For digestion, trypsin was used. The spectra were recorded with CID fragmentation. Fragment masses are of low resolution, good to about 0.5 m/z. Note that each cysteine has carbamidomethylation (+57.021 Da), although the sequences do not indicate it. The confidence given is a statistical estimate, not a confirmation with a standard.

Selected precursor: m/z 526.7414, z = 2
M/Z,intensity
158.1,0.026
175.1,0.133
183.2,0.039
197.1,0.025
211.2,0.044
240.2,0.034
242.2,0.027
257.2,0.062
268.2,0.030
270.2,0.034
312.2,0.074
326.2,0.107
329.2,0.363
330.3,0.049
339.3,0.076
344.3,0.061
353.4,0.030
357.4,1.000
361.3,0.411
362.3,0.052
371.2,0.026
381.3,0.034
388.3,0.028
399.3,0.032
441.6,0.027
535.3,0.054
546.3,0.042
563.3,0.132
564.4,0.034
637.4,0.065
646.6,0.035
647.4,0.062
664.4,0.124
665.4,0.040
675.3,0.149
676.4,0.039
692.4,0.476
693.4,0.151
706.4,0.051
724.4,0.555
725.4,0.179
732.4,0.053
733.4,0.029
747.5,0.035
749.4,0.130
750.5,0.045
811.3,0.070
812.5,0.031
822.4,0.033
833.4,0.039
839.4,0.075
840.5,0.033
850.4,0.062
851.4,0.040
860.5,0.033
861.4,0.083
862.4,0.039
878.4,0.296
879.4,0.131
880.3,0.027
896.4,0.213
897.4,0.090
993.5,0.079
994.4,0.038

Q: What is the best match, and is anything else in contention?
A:
- RGDSFEGER, probability 0.99

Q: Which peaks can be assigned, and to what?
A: y1 at 175.1; y3 at 361.3; y5 at 637.4; y6 at 724.4; y7 at 839.4; y8 at 896.4; b3 at 329.2; b5 at 563.3; b6 at 692.4; b7 at 749.4; b8 at 878.4; y3-NH3 at 344.3; y6-H2O at 706.4; y7-NH3 at 822.4; b2-NH3 at 197.1; b3-NH3 at 312.2; b4-NH3 at 399.3; b5-NH3 at 546.3; b6-NH3 at 675.3; b7-NH3 at 732.4; b8-H2O at 860.5; b8-NH3 at 861.4; a4 at 388.3; a6 at 664.4; a8 at 850.4; y3 iso1 at 362.3; b5 iso1 at 564.4; b6-NH3 iso1 at 676.4; b6 iso1 at 693.4; y6 iso1 at 725.4; b7-NH3 iso1 at 733.4; b7 iso1 at 750.5; y7 iso1 at 840.5; b8-NH3 iso1 at 862.4; y8 iso1 at 897.4